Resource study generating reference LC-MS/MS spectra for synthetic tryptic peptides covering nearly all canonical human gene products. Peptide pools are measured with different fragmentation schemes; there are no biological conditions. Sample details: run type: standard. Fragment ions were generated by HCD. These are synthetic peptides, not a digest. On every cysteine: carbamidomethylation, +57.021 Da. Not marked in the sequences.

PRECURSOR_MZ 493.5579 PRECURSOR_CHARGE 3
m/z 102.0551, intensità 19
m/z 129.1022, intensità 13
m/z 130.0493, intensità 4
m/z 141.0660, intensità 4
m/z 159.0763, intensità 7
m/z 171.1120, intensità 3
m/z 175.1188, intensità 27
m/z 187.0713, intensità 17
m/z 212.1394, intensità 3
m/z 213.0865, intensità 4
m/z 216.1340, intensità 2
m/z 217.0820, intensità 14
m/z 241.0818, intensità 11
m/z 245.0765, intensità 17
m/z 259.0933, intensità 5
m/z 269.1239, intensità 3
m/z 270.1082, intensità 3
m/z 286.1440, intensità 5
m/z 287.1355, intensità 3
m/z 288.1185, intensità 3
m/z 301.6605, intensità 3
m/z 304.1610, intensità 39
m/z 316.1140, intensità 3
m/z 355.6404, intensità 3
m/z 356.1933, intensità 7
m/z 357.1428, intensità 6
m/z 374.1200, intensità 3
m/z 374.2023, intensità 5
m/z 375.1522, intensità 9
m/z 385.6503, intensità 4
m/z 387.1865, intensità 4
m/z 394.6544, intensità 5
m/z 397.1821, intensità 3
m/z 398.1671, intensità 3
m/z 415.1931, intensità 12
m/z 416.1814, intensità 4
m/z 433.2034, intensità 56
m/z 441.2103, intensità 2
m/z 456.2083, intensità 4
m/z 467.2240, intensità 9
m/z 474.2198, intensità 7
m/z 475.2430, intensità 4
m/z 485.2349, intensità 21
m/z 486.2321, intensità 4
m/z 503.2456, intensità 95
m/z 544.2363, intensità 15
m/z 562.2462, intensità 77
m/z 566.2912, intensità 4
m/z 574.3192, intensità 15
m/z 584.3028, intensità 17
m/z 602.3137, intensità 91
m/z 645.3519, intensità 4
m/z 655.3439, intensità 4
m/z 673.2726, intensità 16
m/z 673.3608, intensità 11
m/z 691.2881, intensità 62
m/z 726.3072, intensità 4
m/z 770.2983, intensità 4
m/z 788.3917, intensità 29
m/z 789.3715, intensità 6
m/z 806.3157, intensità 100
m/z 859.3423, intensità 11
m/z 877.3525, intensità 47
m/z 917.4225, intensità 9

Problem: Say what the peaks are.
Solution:
102.0551: imm. E
141.0660: internal-GT-H2O
159.0763: internal-GT
171.1120: internal-VA
175.1188: y1
187.0713: internal-AD
216.1340: b2
217.0820: internal-DE-CO
241.0818: internal-EE-H2O
245.0765: internal-DE
259.0933: internal-EE
270.1082: internal-GTE-H2O
287.1355: y2-NH3
288.1185: internal-GTE
301.6605: b6^2
304.1610: y2
316.1140: internal-ADE
356.1933: b4-H2O
374.1200: internal-DEE
374.2023: b4
375.1522: internal-SGTE
387.1865: internal-GTEV
394.6544: y6-H2O^2
415.1931: y3-H2O
416.1814: y3-NH3
433.2034: y3
485.2349: b5-H2O
503.2456: b5
544.2363: y4-H2O
562.2462: y4
574.3192: a6
584.3028: b6-H2O
602.3137: b6
655.3439: b7-H2O
673.2726: y5-H2O
691.2881: y5
806.3157: y6
859.3423: y7-H2O
877.3525: y7
917.4225: b9

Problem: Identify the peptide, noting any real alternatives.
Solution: KSGTEVADEEEER, near certain

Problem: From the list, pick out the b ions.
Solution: b2, b4, b5, b6 and b9.

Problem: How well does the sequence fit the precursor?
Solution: With a calculated m/z of 493.5584, the error comes to -0.9 ppm.